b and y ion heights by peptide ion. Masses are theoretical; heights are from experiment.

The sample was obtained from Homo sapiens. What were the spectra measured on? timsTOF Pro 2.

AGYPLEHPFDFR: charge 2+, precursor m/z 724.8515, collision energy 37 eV
322.187	100	y2
389.182	10	b4
631.309	63	b6
681.336	73	y5
768.367	53	b7
818.394	40	y6
947.437	46	y7
1060.521	36	y8
1127.516	32	b10
1157.574	25	y9

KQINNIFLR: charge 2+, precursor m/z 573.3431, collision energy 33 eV
598.331	41	b5
662.398	35	y5
776.441	100	y6
889.525	22	y7
1017.584	42	y8

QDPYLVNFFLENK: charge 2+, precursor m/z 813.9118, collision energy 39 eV
503.282	53	y4
504.209	94	b4
650.351	41	y5
716.361	73	b6
797.419	71	y6
911.462	74	y7
1010.531	100	y8
1123.615	65	y9
1124.541	87	b9
1237.625	47	b10
1383.731	21	y11

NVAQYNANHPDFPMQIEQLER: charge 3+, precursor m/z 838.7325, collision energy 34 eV
214.119	87	b2
285.156	46	b3
304.162	38	y2
413.214	44	b4
417.246	44	y3
458.248	69	y7^2
545.304	37	y4
572.295	65	y9^2
576.278	40	b5
645.829	49	y10^2
674.347	46	y5
686.307	26	b12^2
690.321	19	b6
703.343	20	y11^2
751.869	50	y12^2
761.358	31	b7
787.431	19	y6
800.354	55	b14^2
820.398	37	y13^2
864.383	23	b15^2
877.420	48	y14^2
912.939	33	y15^2
915.489	34	y7
920.925	38	b16^2
969.960	69	y16^2
1012.460	16	b9
1046.530	11	y8
1051.492	63	y17^2
1106.018	65	b19^2
1115.521	74	y18^2
1143.583	14	y9
1151.039	100	y19^2
1170.539	44	b20^2
1224.539	34	b11
1290.651	13	y10
1371.608	3	b12

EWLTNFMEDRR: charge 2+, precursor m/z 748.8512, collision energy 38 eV
331.220	100	y2
429.213	82	b3
530.261	62	b4
1051.455	12	b8
1166.482	40	b9
1322.583	52	b10

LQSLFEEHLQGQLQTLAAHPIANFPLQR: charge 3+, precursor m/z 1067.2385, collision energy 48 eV
329.182	59	b3
589.334	51	b5
596.833	69	y10^2
845.463	13	y7
847.420	100	b7
984.479	72	b8
1055.600	32	y9
1073.058	20	b19^2
1192.659	37	y10
1306.191	88	y23^2
1344.201	25	b24^2

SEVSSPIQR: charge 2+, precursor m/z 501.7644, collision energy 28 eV
217.082	91	b2
303.178	100	y2
316.150	48	b3
416.262	85	y3
513.314	54	y4
587.267	72	b6
600.346	99	y5
687.378	62	y6
786.447	91	y7

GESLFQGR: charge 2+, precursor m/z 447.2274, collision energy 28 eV
232.140	14	y2
274.103	12	b3
360.199	24	y3
387.187	28	b4
507.267	91	y4
620.352	82	y5
707.383	100	y6

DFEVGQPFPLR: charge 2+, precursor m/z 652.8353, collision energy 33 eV
263.103	48	b2
385.256	38	y3
392.145	68	b3
491.214	30	b4
532.324	16	y4
548.235	28	b5
629.377	100	y5
676.294	42	b6
757.436	27	y6
814.457	77	y7
913.525	37	y8
920.415	19	b8
1017.468	44	b9
1042.568	45	y9
1130.552	32	b10

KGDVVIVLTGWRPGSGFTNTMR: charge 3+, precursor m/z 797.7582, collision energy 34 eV
301.151	31	b3
400.219	37	b4
499.287	51	b5
612.372	73	b6
662.890	50	b12^2
705.341	53	y12^2
711.417	29	b13^2
711.440	34	b7
784.375	100	y14^2
840.917	89	y15^2
890.452	65	y16^2
913.420	34	y8
925.572	29	b9
946.994	95	y17^2
996.528	50	y18^2
1067.494	27	y10
1103.576	50	y20^2
1132.086	76	y21^2